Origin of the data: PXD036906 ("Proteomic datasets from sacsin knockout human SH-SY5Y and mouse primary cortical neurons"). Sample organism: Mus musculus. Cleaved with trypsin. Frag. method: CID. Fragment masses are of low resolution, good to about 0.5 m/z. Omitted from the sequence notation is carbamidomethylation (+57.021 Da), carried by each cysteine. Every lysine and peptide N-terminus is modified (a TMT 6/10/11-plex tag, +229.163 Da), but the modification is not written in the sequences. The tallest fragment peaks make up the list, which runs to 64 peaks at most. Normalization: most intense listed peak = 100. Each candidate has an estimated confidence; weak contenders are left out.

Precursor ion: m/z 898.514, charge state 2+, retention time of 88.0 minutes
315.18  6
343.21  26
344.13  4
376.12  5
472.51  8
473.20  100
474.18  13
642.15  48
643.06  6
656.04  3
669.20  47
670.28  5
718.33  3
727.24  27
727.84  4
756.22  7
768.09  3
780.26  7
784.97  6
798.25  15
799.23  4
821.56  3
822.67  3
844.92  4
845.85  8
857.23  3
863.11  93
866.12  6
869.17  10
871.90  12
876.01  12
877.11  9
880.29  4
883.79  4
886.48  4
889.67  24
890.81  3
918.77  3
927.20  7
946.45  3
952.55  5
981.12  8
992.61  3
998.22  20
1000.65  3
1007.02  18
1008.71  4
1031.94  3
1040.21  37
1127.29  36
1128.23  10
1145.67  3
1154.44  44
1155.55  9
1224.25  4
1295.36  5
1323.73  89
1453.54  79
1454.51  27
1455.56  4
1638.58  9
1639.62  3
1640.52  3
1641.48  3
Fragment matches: y1 +K 376.12 | y2 +P 473.20 | y4 +PV 669.20 | y5 +E 798.25 | y6 +E 927.20 | y7 +L 1040.21 | y8 +N 1154.44 | y11 +PSD 1453.54 | y11^2+ 727.24 | b1 +I 343.21 | b4 +PSD 642.15 | b5 +N 756.22 | b6 +L 869.17 | b7 +E 998.22 | b8 +E 1127.29 | b9 +P 1224.25 | b10 +V 1323.73 | y5-H2O 780.26 | b7-NH3 981.12 | a1 315.18 | y2 isotope 474.18 | b4 isotope 643.06 | y4 isotope 670.28 | y5 isotope 799.23 | b8 isotope 1128.23 | y8 isotope 1155.55 | y11 isotope 1454.51
Possible peptides:
#1 IPSDNLEEPVPK (firm, 99%)
Modified residues: only the fixed ones
Calculated monoisotopic mass: 1795.0133 Da
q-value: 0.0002
Source protein: Activity-dependent neuroprotector homeobox protein (Adnp, Q9Z103)
Protein positions: 902-913
Species: Mus musculus
Neutral mass: 1795.013 Da